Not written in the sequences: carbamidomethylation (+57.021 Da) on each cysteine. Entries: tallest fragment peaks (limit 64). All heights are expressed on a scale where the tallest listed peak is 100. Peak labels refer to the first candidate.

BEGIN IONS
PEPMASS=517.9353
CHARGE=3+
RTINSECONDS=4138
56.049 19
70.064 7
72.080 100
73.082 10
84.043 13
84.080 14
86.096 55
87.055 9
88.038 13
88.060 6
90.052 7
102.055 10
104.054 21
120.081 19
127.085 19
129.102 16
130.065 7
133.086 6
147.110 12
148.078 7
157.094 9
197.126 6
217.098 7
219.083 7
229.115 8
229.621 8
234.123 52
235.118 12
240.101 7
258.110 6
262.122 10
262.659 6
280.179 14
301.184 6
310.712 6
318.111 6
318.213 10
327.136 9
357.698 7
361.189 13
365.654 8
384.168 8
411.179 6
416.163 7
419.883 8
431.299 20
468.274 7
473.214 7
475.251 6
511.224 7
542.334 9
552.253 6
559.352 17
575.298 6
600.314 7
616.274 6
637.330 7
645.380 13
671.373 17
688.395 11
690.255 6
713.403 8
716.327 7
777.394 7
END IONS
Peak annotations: 147.110 (y1) | 318.213 (y2) | 431.299 (y3) | 559.352 (y4) | 280.179 (y4++) | 688.395 (y5) | 262.122 (b2) | 361.189 (b3) | 129.102 (y1-H2O) | 301.184 (y2-NH3) | 542.334 (y4-NH3) | 671.373 (y5-NH3) | 637.330 (y11-NH3++) | 87.055 (a1) | 234.123 (a2) | 318.111 (int(ADM)) | 72.080 (imm(V)) | 84.043 (imm(E-H2O)) | 84.080 (imm(K-NH3)) | 86.096 (imm(L/I)) | 88.038 (imm(D)) | 102.055 (imm(E)) | 104.054 (imm(M)) | 120.081 (imm(F))
Proposed sequence: NFVADMSVEQLK[Carbamyl]K
Reliability: 0.90
Next best: none close
Mods: carbamylation on K12 | Calculated mass: 1550.7763 Da | Matched intensity: 60% | Bond coverage: 7 of 12 | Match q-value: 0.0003 | Residues whose order the peaks leave open: N1-F2, A4-V8

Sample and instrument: The sample material stems from Haloferax mediterranei ATCC 33500. Conditions of this sample: strain: R-4 (ATCC 33500); material: membrane fraction (detergent micelles); genotype: wild type; treatment: anaerobic with 50 mM nitrate (denitrifying); time: 6 days anaerobic incubation; medium: 20% salt water with 0.5% yeast extract; extract: Triton X-100 solubilised membrane proteins; method: reversed-phase peptide LC, positive ESI QTOF, Auto MS/MS. enzyme=trypsin. The peptide ions were fragmented by CID.